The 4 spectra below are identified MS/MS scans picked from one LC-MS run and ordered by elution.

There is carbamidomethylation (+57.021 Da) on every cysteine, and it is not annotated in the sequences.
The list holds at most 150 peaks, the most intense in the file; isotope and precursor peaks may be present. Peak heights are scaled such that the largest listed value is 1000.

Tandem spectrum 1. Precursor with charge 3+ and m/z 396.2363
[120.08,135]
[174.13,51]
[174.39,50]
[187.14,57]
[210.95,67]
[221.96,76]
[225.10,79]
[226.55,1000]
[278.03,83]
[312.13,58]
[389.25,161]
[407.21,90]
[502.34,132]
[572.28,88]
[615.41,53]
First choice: SHSIFLITIR - 99%
Calculated mass: 1185.6870 Da
Precursor error: +0.1 ppm
Residues the ladder does not order: S1-H2, I4-F5, T8-R10
Peak assignments:
  389.25 y3 +TIR
  502.34 y4 +I
  615.41 y5 +L
  225.10 b2 +SH
  312.13 b3 +S
  572.28 b5 +IF
  407.21 b4-H2O
  120.08 imm(F)

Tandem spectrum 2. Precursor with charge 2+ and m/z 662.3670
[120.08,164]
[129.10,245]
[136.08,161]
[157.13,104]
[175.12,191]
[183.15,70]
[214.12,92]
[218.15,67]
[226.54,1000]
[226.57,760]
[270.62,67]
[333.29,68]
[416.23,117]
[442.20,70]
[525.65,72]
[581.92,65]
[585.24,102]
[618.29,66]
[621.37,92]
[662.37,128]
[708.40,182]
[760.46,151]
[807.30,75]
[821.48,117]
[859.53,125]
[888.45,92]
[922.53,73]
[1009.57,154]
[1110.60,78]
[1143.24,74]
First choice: VNTSTLSSVIFR - 99%
Calculated mass: 1322.7194 Da
Precursor error: +0.0 ppm
Residues the ladder does not order: V1-N2, S8-F11
Peak assignments:
  175.12 y1 +R
  621.37 y5
  708.40 y6 +S
  821.48 y7 +L
  922.53 y8 +T
  1009.57 y9 +S
  1110.60 y10 +T
  214.12 b2 +VN
  120.08 imm(F)

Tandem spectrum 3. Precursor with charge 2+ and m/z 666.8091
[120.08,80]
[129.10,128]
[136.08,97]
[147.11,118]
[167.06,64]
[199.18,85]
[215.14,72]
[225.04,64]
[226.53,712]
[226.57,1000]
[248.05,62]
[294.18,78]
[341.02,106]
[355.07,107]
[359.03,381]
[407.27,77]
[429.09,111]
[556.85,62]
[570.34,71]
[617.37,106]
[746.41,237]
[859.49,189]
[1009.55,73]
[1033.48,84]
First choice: [Acetyl]-AEGSNFDYLFK - 90%
Calculated mass: 1331.6034 Da
Precursor error: +0.2 ppm
Residues the ladder does not order: A1-G3, S4-D7
Peak assignments:
  147.11 y1 +K
  294.18 y2 +F
  407.27 y3 +L
  570.34 y4 +Y
  1033.48 y8
  129.10 y1-H2O
  120.08 imm(F)
  136.08 imm(Y)

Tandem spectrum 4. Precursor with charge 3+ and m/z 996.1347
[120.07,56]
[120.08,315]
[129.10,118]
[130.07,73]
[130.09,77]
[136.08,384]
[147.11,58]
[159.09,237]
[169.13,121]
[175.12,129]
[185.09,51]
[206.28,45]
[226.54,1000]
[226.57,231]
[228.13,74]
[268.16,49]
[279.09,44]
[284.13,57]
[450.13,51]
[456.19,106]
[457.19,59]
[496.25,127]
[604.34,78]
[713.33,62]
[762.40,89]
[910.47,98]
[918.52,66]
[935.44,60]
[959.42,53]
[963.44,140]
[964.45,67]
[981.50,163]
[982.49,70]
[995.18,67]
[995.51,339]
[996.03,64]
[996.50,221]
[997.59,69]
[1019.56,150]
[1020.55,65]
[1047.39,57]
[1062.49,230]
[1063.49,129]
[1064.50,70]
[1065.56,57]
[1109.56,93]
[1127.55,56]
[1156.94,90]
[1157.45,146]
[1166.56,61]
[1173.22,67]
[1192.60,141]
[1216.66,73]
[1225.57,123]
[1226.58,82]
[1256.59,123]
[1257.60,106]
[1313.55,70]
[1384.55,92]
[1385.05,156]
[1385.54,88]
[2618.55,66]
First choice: HAFDIESYVYYTQIM[Oxidation]QAETLASAYR - 90%
Calculated mass: 2985.3855 Da
Precursor error: -1.1 ppm
Residues the ladder does not order: H1-E6, S7-V9, Y11-I14, E18-A21, S22-Y24
Peak assignments:
  175.12 y1 +R
  496.25 y4 +SAY
  910.47 y8
  981.50 y9 +A
  1109.56 y10 +Q
  1256.59 y11 +M[Oxidation]
  713.33 b6
  1062.49 b9 +SYV
  1225.57 b10 +Y
  1192.60 y11-CH4SO
  120.08 imm(F)
  136.08 imm(Y)
  982.49 y9 isotope
  1063.49 b9 isotope
  1226.58 b10 isotope
  1257.60 y11 isotope

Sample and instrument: Sample source (organism): Fomitopsis pinicola. The protease here was trypsin. The instrument in this experiment was Orbitrap Exploris 480.